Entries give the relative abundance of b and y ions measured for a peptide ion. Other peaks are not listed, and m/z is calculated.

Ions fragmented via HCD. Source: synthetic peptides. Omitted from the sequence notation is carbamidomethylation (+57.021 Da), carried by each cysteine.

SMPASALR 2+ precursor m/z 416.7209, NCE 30
175.12	110	y1
219.08	70	b2
288.20	10	y2
307.68	739	y6^2+
359.24	40	y3
446.27	450	y4
517.31	519	y5
614.36	999	y6

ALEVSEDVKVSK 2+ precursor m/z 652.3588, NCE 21
147.11	270	y1
185.13	390	b2
234.14	549	y2
314.17	639	b3
333.21	90	y3
413.24	320	b4
461.31	90	y4
495.78	130	y9^2+
560.30	929	y10^2+
560.38	110	y5
616.84	230	y11^2+
744.34	100	b7
804.45	220	y7
891.48	999	y8
990.55	589	y9
1070.57	500	b10
1119.59	390	y10
1157.60	350	b11

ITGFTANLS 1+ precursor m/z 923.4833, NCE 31
215.14	509	b2
520.28	380	b5
591.31	390	b6
705.36	999	b7
818.44	659	b8

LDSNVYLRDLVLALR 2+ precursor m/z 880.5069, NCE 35
175.12	270	y1
229.12	60	b2
288.20	30	y2
316.15	20	b3
359.24	40	y3
430.19	50	b4
472.32	40	y4
529.26	40	b5
534.85	10	y9^2+
538.77	20	b9^2+
571.39	20	y5
595.31	20	b10^2+
616.38	20	y10^2+
644.85	10	b11^2+
665.91	30	y11^2+
684.48	130	y6
722.94	10	y12^2+
766.45	999	y13^2+
799.50	60	y7
823.96	20	y14^2+
961.51	20	b8
1076.54	60	b9
1189.62	20	b10
1288.69	40	b11
1401.77	20	b12
1472.81	30	b13
1585.89	30	b14

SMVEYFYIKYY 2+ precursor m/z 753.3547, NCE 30
182.08	190	y1
219.08	999	b2
318.15	350	b3
345.14	370	y2
447.19	210	b4
473.24	729	y3
586.32	200	y4
610.25	80	b5
749.39	160	y5
757.32	50	b6
896.46	160	y6
920.39	80	b7
1033.47	40	b8
1059.52	150	y7
1188.56	200	y8
1287.63	120	y9

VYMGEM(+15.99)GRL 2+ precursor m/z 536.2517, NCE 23
263.14	639	b2
345.22	30	y3
394.18	60	b3
405.19	470	y7^2+
451.20	20	b4
470.70	40	b8^2+
486.72	240	y8^2+
492.26	60	y4
580.24	10	b5
621.30	50	y5
678.32	559	y6
809.36	999	y7
972.43	110	y8

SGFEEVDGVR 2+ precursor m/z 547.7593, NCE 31
145.06	80	b2
175.12	150	y1
273.16	20	y5^2+
274.19	20	y2
292.13	230	b3
331.21	480	y3
421.17	90	b4
446.24	380	y4
475.73	60	y8^2+
545.30	559	y5
550.21	50	b5
674.35	999	y6
803.39	999	y7
950.46	130	y8
1007.48	50	y9

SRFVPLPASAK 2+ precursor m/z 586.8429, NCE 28
147.11	310	y1
218.15	270	y2
244.14	70	b2
294.17	50	b5^2+
305.18	310	y3
350.71	40	b6^2+
376.22	40	y4
391.21	30	b3
399.24	190	b7^2+
434.76	110	b8^2+
473.27	509	y5
478.27	70	b9^2+
490.28	230	b4
513.79	10	b10^2+
543.33	10	y10^2+
586.36	519	y6
683.41	290	y7
700.41	999	b6
782.48	40	y8
797.47	20	b7
868.50	270	b8
929.55	100	y9
955.54	230	b9
1026.57	300	b10

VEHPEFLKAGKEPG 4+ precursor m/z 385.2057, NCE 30
173.09	999	y2
183.59	30	b3^2+
279.65	40	y6^2+
302.13	40	y3
343.70	70	y7^2+
366.18	170	b3
391.55	70	y11^3+
437.23	130	y12^3+
473.77	100	y9^2+
480.25	60	y13^3+
487.25	270	y5
488.26	60	b13^3+
538.29	120	y10^2+
558.29	250	y6
586.82	519	y11^2+
592.27	60	b5
686.38	190	y7
739.34	50	b6
799.47	40	y8
946.54	70	y9
1075.58	40	y10

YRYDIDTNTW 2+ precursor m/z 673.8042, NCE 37
205.10	350	y1
306.14	190	y2
320.17	120	b2
413.69	30	b6^2+
483.24	30	b3
598.26	799	b4
711.35	190	b5
826.37	999	b6
927.42	150	b7
1041.46	340	b8
1142.51	40	b9